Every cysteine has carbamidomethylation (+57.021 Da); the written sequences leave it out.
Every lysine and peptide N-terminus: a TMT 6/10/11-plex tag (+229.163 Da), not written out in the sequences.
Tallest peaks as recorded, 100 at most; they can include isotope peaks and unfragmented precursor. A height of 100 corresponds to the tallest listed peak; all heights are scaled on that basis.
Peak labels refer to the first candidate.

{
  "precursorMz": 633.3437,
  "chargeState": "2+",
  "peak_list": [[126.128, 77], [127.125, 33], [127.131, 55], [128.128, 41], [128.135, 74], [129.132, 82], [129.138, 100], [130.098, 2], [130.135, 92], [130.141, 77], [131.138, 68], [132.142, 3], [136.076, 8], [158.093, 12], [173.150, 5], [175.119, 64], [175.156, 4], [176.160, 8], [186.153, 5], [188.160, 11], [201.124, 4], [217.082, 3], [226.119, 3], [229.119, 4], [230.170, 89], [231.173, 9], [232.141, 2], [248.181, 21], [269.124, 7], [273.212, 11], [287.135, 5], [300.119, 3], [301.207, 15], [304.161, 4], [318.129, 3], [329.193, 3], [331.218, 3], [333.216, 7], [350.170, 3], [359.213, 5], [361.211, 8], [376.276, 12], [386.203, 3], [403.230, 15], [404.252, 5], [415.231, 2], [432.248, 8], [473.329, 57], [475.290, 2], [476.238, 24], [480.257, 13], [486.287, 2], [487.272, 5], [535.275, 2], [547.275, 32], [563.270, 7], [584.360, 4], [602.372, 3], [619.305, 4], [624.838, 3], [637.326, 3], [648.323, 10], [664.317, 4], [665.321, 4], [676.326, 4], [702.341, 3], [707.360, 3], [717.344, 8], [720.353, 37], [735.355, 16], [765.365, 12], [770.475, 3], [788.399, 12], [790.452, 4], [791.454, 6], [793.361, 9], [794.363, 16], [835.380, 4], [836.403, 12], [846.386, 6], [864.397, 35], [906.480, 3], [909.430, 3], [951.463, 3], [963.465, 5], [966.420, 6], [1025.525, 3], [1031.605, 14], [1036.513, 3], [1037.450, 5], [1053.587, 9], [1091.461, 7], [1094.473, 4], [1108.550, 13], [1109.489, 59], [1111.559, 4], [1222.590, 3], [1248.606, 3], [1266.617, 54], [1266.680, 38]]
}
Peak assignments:
376.276 y1
473.329 y2
602.372 y3
790.452 y5
361.211 b1
476.238 b2
563.270 b3
664.317 b4
793.361 b5
584.360 y3-H2O
333.216 a1
535.275 a3
765.365 a5
230.170 cleaved tag
126.128 reporter
127.125 reporter
127.131 reporter
128.128 reporter
128.135 reporter
129.132 reporter
129.138 reporter
130.135 reporter
130.141 reporter
131.138 reporter
132.142 reporter iso1
231.173 cleaved tag iso1
Potential peptides: {"MDSTEPK": "moderate"}
Observed mass: 1264.673 Da

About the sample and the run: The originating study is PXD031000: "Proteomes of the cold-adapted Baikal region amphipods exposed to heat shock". Sample details: organism: Eulimnogammarus cyaneus; material: whole body; mixed conditions: heat shock (24.6 °C, 24 h), control 6 °C before and after exposition, pooled reference. Cleavage enzyme: trypsin. Data were collected on Q Exactive. Note that fragments of known charge are reported as if singly charged.